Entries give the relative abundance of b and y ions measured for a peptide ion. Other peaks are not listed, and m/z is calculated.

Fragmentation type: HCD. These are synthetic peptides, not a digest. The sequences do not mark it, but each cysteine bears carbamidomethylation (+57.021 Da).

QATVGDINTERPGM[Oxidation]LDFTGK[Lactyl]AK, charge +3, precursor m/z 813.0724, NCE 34
147.113 65 y1
200.103 48 b2
218.150 52 y2
301.151 25 b3
418.266 21 y3
475.287 39 y4
576.335 17 y5
626.816 8 y11++
704.866 12 y12++
723.404 46 y6
819.911 22 y14++
838.430 11 y7
876.933 28 y15++
933.475 38 y16++
990.988 18 y17++
1010.476 23 b19++
1019.499 100 y18++
1069.033 15 y19++
1119.557 32 y20++
1155.076 9 y21++
1155.571 11 y10
1252.624 15 y11

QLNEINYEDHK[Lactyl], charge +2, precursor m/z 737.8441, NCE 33
110.071 57 imm(H)
242.150 19 b2
356.193 5 y2
471.220 75 y3
495.730 7 y7++
712.362 100 b6
990.453 17 y7

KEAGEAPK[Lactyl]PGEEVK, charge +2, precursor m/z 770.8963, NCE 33
147.113 34 y1
246.181 4 y2
258.145 48 b2
329.182 68 b3
375.224 10 y3
386.203 14 b4
442.230 15 b8++
513.777 6 y9++
519.267 5 b10++
586.283 10 b6
955.509 12 y8
980.505 9 b9
1026.547 100 y9
1037.526 14 b10

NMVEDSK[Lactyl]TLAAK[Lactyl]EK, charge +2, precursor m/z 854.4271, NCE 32
147.113 100 y1
246.091 82 b2
276.155 37 y2
345.159 90 b3
474.202 7 b4
476.271 26 y3
489.216 25 b8++
545.758 11 b9++
547.309 49 y4
560.316 3 y9++
618.346 23 y5
731.430 10 y6
781.374 20 b13++
797.406 21 y13++
832.477 23 y7
977.424 11 b8
1032.594 3 y8
1161.546 3 b10
1234.652 33 y10
1363.695 20 y11
1462.764 2 y12
1561.741 3 b13